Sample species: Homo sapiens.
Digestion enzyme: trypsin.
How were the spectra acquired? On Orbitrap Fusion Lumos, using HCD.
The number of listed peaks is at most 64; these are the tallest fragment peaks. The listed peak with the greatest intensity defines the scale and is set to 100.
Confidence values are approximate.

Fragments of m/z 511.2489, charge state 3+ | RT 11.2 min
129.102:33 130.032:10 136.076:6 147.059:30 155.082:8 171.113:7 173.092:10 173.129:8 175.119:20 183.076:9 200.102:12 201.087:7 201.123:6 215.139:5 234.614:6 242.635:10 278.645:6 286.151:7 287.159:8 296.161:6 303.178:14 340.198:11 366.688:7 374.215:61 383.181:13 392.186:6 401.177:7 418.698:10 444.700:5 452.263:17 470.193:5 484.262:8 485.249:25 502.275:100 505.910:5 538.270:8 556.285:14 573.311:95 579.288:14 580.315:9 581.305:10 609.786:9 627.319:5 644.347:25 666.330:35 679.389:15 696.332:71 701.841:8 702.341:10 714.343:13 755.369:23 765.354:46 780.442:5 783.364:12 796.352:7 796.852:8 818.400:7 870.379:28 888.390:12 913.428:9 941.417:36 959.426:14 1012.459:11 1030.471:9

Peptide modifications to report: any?
Yes. To be listed: propionamide on C7.

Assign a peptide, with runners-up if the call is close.
EALREDC(+71.04)AAQAQR
Reliability: 0.90

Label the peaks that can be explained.
173.09 -> a2, 175.12 -> y1, 183.08 -> b2-H2O, 200.10 -> int(AQ), 201.09 -> b2, 278.65 -> y5-NH3(2+), 286.15 -> y2-NH3, 287.16 -> y5(2+), 296.16 -> b3-H2O, 303.18 -> y2, 374.22 -> y3, 401.18 -> int(RED), 444.70 -> b7(2+), 452.26 -> b4-H2O, 484.26 -> y4-H2O, 485.25 -> y4-NH3, 502.28 -> y4, 556.29 -> y5-NH3, 573.31 -> y5, 581.31 -> b5-H2O, 609.79 -> y10(2+), 627.32 -> y6-NH3, 644.35 -> y6, 666.33 -> y11(2+), 696.33 -> b6-H2O, 701.84 -> y12(2+), 702.34 -> y12(2+)+i, 714.34 -> b6, 818.40 -> y7, 870.38 -> b7-H2O, 888.39 -> b7, 941.42 -> b8-H2O, 959.43 -> b8, 1012.46 -> b9-H2O, 1030.47 -> b9

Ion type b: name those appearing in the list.
b2, b6, b7, b8 and b9.

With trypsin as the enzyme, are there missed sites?
The number of missed sites is 1: after R4.

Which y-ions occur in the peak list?
y1, y2, y3, y4, y5, y6, y7, y10, y11 and y12.